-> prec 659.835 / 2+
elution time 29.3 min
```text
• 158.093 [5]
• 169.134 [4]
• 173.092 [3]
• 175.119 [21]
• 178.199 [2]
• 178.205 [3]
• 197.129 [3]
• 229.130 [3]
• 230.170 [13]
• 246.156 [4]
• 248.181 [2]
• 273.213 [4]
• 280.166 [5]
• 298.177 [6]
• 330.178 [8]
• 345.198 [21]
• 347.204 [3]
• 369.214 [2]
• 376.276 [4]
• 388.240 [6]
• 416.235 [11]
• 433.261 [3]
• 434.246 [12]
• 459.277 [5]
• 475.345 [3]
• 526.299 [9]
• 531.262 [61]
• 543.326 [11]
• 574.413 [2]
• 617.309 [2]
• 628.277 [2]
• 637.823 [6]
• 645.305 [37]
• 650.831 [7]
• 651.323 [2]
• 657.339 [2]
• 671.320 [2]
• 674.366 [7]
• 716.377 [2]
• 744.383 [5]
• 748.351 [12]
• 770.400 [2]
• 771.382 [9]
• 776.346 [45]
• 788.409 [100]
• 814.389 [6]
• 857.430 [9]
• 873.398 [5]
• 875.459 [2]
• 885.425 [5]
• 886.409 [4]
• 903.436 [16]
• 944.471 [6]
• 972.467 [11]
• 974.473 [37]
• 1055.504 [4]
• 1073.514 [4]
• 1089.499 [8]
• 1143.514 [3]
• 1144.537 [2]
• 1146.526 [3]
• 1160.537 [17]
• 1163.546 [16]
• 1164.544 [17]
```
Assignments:
* 788.41 = y7
* 531.26 = b3
* 776.35 = b5
* 974.47 = y9
* 645.31 = b4
* 175.12 = y1
* 345.20 = b1
* 903.44 = y8
* 230.17 = intact tag
* 748.35 = a5
* 416.24 = b2
* 543.33 = y5
* 972.47 = b7
* 771.38 = y7-NH3
* 526.30 = y5-NH3
* 330.18 = y3-NH3
* 674.37 = y6
* 650.83 = precursor-H2O++
* 388.24 = a2
* 298.18 = PVT internal
* 944.47 = a7
* 158.09 = y1-NH3
* 873.40 = b6
* 885.43 = y8-H2O
* 280.17 = PVT-H2O internal
* 886.41 = y8-NH3
* 1055.50 = b8-H2O
* 246.16 = y2
* 169.13 = PV-CO internal
* 1073.51 = b8
* 229.13 = y2-NH3
* 197.13 = PV internal
* 173.09 = TA internal
* 347.20 = y3
* 651.32 = precursor-NH3++
* 770.40 = y7-H2O
* 617.31 = a4
* 369.21 = PVTA internal
* 657.34 = y6-NH3
* 628.28 = b4-NH3
Suggested sequence: [TMT6plex]-DAN[Deamidated]NMPVTAR (0.99)
Chemical formula: C51[13C]4H92N15[15N]O19S
Matched intensity: 79%
Backbone bonds with an ion: 9 of 9
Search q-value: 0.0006
From protein: Peroxiredoxin-6 (Prdx6, Q6A0D0)
Location: 126-135
Taxon: Mus musculus

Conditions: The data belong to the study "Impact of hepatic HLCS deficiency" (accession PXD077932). The origin of the sample is Mus musculus. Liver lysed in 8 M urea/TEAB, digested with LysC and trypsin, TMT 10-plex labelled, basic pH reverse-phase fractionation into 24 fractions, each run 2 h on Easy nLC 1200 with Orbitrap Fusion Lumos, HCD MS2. Conditions of this sample: run type: fraction series; material: liver; genotype: Hlcs floxed; time: 24 h fasted; tmt mix: eGFP-injected control and iCre-injected Hlcs liver knockout; fraction: 3. The protein sample was treated with trypsin for digestion. Which instrument and fragmentation? Orbitrap Fusion Lumos and HCD.